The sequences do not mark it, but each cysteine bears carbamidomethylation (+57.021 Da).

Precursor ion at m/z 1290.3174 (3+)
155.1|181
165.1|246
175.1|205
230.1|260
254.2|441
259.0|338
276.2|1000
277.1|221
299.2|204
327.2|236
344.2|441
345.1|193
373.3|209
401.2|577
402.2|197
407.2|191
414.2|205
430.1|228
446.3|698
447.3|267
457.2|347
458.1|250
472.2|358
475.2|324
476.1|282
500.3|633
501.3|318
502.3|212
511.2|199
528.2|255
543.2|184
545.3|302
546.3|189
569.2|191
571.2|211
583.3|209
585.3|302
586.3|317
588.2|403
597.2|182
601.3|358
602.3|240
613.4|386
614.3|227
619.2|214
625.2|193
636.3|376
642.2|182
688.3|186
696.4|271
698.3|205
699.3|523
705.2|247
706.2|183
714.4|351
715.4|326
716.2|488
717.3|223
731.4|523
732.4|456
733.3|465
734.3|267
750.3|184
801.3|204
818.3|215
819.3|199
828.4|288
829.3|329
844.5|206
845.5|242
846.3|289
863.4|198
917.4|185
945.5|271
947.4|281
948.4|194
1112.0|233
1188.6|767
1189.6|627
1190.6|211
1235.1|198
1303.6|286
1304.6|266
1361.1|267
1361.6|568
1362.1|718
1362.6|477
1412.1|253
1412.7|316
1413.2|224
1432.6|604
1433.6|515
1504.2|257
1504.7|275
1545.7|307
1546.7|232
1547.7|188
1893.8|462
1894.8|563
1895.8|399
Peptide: FQMNDNIAITPGVFVITNPNHIEDNETLWVGTIR
ID confidence: 99%
PTMs: none
Calculated monoisotopic mass: 3867.9254 Da
Share of listed intensity explained: 39%
Taxon: Trichodesmium erythraeum
Observed mass: 3867.930 Da
Residues the ladder does not order: F1-Q2, N4-D5, A8-I9, P11-V13, F14-V15, I16-N18, P19-H21, N25-E26, G31-I33
Fragment annotation: {"175.1": "y1", "259.0": "b2-NH3", "276.2": "b2", "407.2": "b3", "446.3": "y4", "447.3": "y4 13C", "528.2": "y5-NH3", "545.3": "y5", "619.2": "b5-NH3", "636.3": "b5", "714.4": "y6-NH3", "731.4": "y6", "750.3": "b6", "844.5": "y7", "846.3": "b7-NH3", "863.4": "b7", "917.4": "b8-NH3", "945.5": "y8", "947.4": "y16(2+)", "1112.0": "y19(2+)", "1188.6": "y10", "1189.6": "y10 13C", "1235.1": "y21(2+)", "1303.6": "y11", "1304.6": "y11 13C", "1361.6": "y24(2+)", "1412.1": "y25(2+)", "1432.6": "y12", "1433.6": "y12 13C", "1504.2": "b27-H2O(2+) or y27(2+)", "1545.7": "y13", "1546.7": "y13 13C", "1893.8": "y16", "1894.8": "y16 13C"}

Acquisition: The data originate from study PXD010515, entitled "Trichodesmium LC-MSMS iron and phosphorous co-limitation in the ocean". Species of origin: Trichodesmium erythraeum IMS101. Digested with trypsin. Mass spectrometer used: Orbitrap Fusion. Fragment m/z values are accurate only to about 0.5.